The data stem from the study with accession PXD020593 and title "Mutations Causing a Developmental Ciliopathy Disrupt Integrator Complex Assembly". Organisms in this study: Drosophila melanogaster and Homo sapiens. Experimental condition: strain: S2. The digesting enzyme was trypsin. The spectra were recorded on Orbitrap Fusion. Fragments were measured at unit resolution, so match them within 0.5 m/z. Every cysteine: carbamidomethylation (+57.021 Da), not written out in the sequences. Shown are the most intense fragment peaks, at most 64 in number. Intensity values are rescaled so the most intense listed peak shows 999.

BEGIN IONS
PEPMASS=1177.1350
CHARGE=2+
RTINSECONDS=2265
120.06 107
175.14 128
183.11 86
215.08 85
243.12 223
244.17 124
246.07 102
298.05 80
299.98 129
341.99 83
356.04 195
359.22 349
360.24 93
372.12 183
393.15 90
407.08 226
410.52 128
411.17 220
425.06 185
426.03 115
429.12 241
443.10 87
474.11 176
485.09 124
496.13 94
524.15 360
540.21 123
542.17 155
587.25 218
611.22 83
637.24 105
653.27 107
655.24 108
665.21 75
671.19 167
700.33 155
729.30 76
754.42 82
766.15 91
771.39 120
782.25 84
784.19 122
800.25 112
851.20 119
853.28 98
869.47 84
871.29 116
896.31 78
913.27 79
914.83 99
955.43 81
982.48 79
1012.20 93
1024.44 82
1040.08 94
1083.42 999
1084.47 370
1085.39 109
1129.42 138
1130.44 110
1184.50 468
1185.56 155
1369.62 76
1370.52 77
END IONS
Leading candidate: ELISVLEEAGQTPSQALLDLAR [0.99]
Modifications: none
Elemental formula: C102H173N27O36
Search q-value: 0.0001
Residues the ladder does not order: E1-L2, G10-Q11, P13-Q15
Assigned peaks: 175.14 (y1), 215.08 (a2), 243.12 (b2), 246.07 (y2), 356.04 (b3), 359.22 (y3), 360.24 (y3 isotope), 425.06 (b4-H2O), 443.10 (b4), 474.11 (y4), 524.15 (b5-H2O), 542.17 (b5), 587.25 (y5), 637.24 (b6-H2O), 655.24 (b6), 700.33 (y6), 754.42 (y7-NH3), 771.39 (y7), 784.19 (b7), 896.31 (b8-NH3), 913.27 (b8), 1083.42 (y10), 1084.47 (y10 isotope), 1184.50 (y11), 1185.56 (y11 isotope), 1369.62 (y13), 1370.52 (y13 isotope)